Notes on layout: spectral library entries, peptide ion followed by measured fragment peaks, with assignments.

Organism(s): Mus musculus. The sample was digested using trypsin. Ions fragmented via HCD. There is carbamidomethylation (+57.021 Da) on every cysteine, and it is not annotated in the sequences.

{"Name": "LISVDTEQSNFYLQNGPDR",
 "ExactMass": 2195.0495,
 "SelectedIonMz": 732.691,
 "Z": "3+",
 "moz": [101.071, 102.055, 110.071, 117.102, 120.081, 129.066, 129.102, 130.086, 136.075, 138.055, 143.118, 147.113, 157.133, 159.113, 174.055, 175.119, 187.107, 197.128, 199.180, 201.123, 213.087, 215.138, 217.082, 227.175, 228.134, 233.165, 234.145, 240.134, 242.149, 243.134, 249.159, 258.145, 261.159, 272.171, 296.196, 302.135, 314.207, 384.213, 387.198, 444.219, 528.303, 541.236, 558.263, 586.320, 669.293, 686.319, 755.416, 774.395, 799.404, 817.366, 866.886, 867.384, 881.871, 962.467, 1033.503, 1088.518, 1109.534, 1134.554, 1223.579, 1234.599, 1290.645, 1291.646, 1293.580, 1310.613],
 "rel": [330, 151, 185, 55, 999, 54, 324, 111, 945, 50, 59, 175, 54, 108, 63, 302, 52, 51, 705, 110, 60, 104, 69, 311, 63, 59, 67, 52, 68, 106, 91, 55, 51, 62, 105, 53, 75, 69, 74, 278, 56, 100, 374, 60, 222, 468, 56, 63, 594, 56, 84, 135, 59, 541, 58, 60, 165, 99, 101, 84, 71, 76, 50, 118],
 "label": ["immonium Q", "immonium E", "", "", "immonium F", "", "", "", "immonium Y", "", "", "", "", "int(SV-CO)", "", "y1", "int(SV)", "", "a2", "int(IS)", "int(PD)", "", "int(DT)", "b2", "", "", "", "", "int(LQ)", "", "", "", "", "", "b3-H2O", "int(SVD)", "b3", "", "y3", "y4", "b5", "y5-NH3", "y5", "", "y6-NH3", "y6", "", "", "y7", "", "", "", "", "y8", "", "", "y9", "", "y10", "b11", "", "", "y11-NH3", "y11"]}
Confidence: confident

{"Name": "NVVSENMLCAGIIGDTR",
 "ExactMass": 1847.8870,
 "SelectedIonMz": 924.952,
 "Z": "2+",
 "moz": [106.942, 119.507, 120.081, 126.055, 127.087, 138.055, 141.103, 168.066, 169.098, 170.748, 175.119, 186.077, 186.124, 187.108, 199.072, 204.087, 214.119, 217.082, 244.093, 246.091, 276.167, 295.177, 296.161, 298.140, 313.188, 331.126, 359.176, 366.140, 382.209, 391.194, 400.220, 412.184, 430.193, 448.216, 462.166, 511.252, 529.264, 561.240, 561.300, 575.249, 626.279, 643.307, 674.385, 731.406, 757.320, 774.347, 802.444, 868.456, 870.404, 887.433, 945.451, 962.475, 1075.559, 1085.544, 1206.599, 1303.616, 1320.643, 1432.671, 1449.687, 1518.707, 1519.696, 1536.719, 1618.769, 1635.788],
 "rel": [37, 30, 41, 70, 32, 283, 63, 117, 86, 32, 74, 49, 999, 68, 31, 132, 955, 30, 28, 25, 860, 30, 41, 47, 323, 85, 26, 43, 57, 39, 44, 36, 41, 299, 51, 49, 24, 46, 289, 33, 47, 50, 70, 369, 48, 120, 356, 57, 36, 25, 33, 776, 620, 29, 285, 39, 396, 24, 217, 31, 68, 745, 26, 250],
 "label": ["", "", "", "", "", "", "", "", "int(VS-H2O)", "", "y1", "", "a2", "int(VS)", "int(SE-H2O)", "", "b2", "int(SE)", "int(EN)", "int(NM)", "y2", "b3-H2O", "b3-NH3", "", "b3", "int(SEN)", "int(NML)", "", "b4-H2O", "y3", "b4", "", "int(VSEN)", "y4", "int(SENM)", "b5-H2O", "b5", "", "y5", "", "b6-NH3", "b6", "y6", "y7", "b7-NH3", "b7", "y8", "", "b8-NH3", "b8", "y9-NH3", "y9", "y10", "", "y11", "y12-NH3", "y12", "y13-NH3", "y13", "y14-H2O", "y14-NH3", "y14", "y15-NH3", "y15"]}
Confidence: confident

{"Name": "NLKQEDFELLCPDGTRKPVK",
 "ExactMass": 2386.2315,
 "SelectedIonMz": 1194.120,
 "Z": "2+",
 "moz": [110.071, 126.055, 129.098, 129.102, 132.681, 132.736, 138.055, 147.112, 168.065, 186.076, 200.139, 204.086, 228.134, 278.388, 290.087, 308.097, 343.234, 356.228, 366.139, 376.060, 467.260, 484.287, 613.329, 711.331, 728.355, 767.483, 785.498, 875.426, 979.568, 986.460, 997.577, 1004.470, 1014.499, 1016.510, 1023.005, 1071.544, 1080.560, 1107.574, 1113.063, 1117.544, 1121.577, 1130.078, 1137.103, 1142.593, 1157.606, 1176.606, 1177.097, 1185.112, 1185.611, 1212.626, 1230.634, 1270.692, 1366.752, 1383.773, 1390.666, 1512.821, 1602.747, 1659.888, 1773.912, 1774.916, 1903.961, 1916.917, 2015.002, 2032.007],
 "rel": [66, 158, 96, 661, 220, 143, 892, 88, 457, 152, 310, 433, 194, 67, 132, 100, 159, 103, 161, 70, 105, 343, 94, 90, 374, 72, 922, 76, 74, 68, 622, 91, 77, 134, 107, 112, 579, 78, 83, 125, 94, 313, 84, 163, 669, 86, 196, 387, 999, 69, 224, 360, 80, 303, 167, 159, 158, 381, 84, 203, 240, 87, 101, 145],
 "label": ["", "", "", "y1-H2O", "", "", "", "y1", "", "", "a2", "", "b2", "", "", "", "y3", "b3", "", "", "b4-NH3", "b4", "b5", "b6-NH3", "b6", "y7-H2O", "y7", "b7", "y9-H2O", "b8-H2O", "y9", "b8", "b17-NH3++", "y17++", "b17++", "b18++", "y18++", "", "", "b9", "", "", "y19++", "", "y10", "", "", "precursor-H2O++", "precursor-NH3++", "b10-H2O", "b10", "y11", "y12-NH3", "y12", "b11", "y13", "b13", "y14", "", "y15", "y16", "b16", "y17-NH3", "y17"]}
Confidence: confident

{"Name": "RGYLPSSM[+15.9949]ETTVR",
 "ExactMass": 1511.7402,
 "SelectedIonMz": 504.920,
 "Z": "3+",
 "moz": [101.071, 102.055, 110.071, 112.087, 113.071, 115.087, 116.071, 120.081, 129.102, 130.061, 130.086, 136.076, 146.060, 147.113, 153.066, 157.108, 158.092, 167.055, 174.055, 175.119, 185.092, 197.128, 202.119, 215.139, 225.123, 227.114, 234.145, 243.134, 245.124, 253.075, 259.600, 262.151, 299.062, 301.058, 312.155, 358.210, 375.235, 377.194, 417.034, 418.995, 462.283, 468.257, 469.240, 476.283, 486.267, 487.247, 488.254, 490.277, 546.187, 569.274, 576.313, 587.315, 605.326, 640.313, 646.367, 656.351, 674.361, 688.361, 743.383, 752.362, 760.337, 761.396, 775.396, 862.426],
 "rel": [80, 45, 262, 130, 48, 75, 77, 101, 190, 138, 78, 222, 38, 88, 40, 40, 253, 62, 88, 886, 48, 58, 85, 310, 42, 73, 51, 127, 914, 42, 56, 113, 86, 89, 91, 70, 512, 106, 72, 73, 145, 38, 90, 126, 999, 93, 157, 404, 41, 41, 43, 48, 182, 41, 39, 57, 82, 51, 55, 39, 61, 45, 47, 48],
 "label": ["", "immonium E", "", "immonium R-NH3", "", "", "", "", "", "", "", "immonium Y", "", "", "", "y1-H2O", "y1-NH3", "", "", "y1", "", "", "", "", "", "", "", "", "", "", "", "", "", "", "", "y3-NH3", "y3", "b3", "", "", "a4", "", "", "y4", "", "", "", "b4", "", "", "", "y5-H2O", "y5", "", "a6", "b6-H2O", "b6", "y6-CH4SO", "b7-H2O", "y6", "", "b7", "y7-CH4SO", "y8-CH4SO"]}
Confidence: confident